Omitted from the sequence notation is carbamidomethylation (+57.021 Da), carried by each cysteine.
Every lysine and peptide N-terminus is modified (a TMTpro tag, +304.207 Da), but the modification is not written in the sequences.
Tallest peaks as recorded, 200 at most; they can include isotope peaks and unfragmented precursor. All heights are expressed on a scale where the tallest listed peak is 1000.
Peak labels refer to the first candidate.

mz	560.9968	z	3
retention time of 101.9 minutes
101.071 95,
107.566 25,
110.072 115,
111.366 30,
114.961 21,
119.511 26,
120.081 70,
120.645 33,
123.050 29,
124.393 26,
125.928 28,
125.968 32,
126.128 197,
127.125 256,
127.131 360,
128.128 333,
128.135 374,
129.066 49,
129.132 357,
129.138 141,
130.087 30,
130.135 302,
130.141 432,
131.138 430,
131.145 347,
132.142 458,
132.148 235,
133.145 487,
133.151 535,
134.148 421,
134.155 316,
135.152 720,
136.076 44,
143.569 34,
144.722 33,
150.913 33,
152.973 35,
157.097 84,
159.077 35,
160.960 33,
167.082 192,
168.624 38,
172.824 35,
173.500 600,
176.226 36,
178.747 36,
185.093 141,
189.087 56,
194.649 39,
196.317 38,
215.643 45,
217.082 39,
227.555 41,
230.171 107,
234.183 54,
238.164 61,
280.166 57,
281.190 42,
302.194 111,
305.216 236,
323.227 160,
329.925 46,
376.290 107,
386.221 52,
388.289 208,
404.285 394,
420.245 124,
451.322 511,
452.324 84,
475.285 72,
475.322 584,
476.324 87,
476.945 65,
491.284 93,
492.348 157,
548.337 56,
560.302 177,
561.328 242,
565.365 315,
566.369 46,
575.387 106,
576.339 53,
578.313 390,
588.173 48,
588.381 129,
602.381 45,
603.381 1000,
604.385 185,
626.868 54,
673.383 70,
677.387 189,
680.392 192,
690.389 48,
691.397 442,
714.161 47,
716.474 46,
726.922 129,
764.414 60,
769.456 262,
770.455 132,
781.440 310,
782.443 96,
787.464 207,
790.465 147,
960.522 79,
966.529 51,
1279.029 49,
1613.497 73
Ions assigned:
* 451.32 = y1
* 565.37 = y2
* 680.39 = y3
* 781.44 = y4
* 491.28 = y6++
* 404.29 = b1
* 475.32 = b2
* 603.38 = b3
* 787.46 = b5
* 548.34 = y2-NH3
* 764.41 = y4-NH3
* 769.46 = b5-H2O
* 376.29 = a1
* 575.39 = a3
* 157.10 = PS-CO internal
* 167.08 = PS-H2O internal
* 185.09 = PS internal
* 189.09 = TD-CO internal
* 217.08 = TD internal
* 101.07 = imm(Q)
* 305.22 = intact tag
* 126.13 = tag reporter
* 127.13 = tag reporter
* 127.13 = tag reporter
* 128.13 = tag reporter
* 128.14 = tag reporter
* 129.13 = tag reporter
* 129.14 = tag reporter
* 130.14 = tag reporter
* 130.14 = tag reporter
* 131.14 = tag reporter
* 131.15 = tag reporter
* 132.14 = tag reporter
* 132.15 = tag reporter
* 133.15 = tag reporter
* 133.15 = tag reporter
* 134.15 = tag reporter
* 134.16 = tag reporter
* 135.15 = tag reporter
* 452.32 = y1 13C
* 476.32 = b2 13C
* 566.37 = y2 13C
* 604.39 = b3 13C
* 770.46 = b5-H2O 13C
* 782.44 = y4 13C
Ranked matches:
1. VAQPSITDNK, probability 99%
Modified residues: only the fixed ones
Formula: C61[13C]14H127N15[15N]4O23
Cleavages seen: 9 of 9
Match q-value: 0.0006
Source protein: Filamin-A (Flna, Q8BTM8)
Protein's organism: Mus musculus
Residues the ladder does not order: none

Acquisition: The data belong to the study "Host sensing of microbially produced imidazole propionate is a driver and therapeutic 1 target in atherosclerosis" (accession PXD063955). Sample from Mus musculus. The enzyme used for digestion was trypsin. Measured on Orbitrap Fusion (HCD).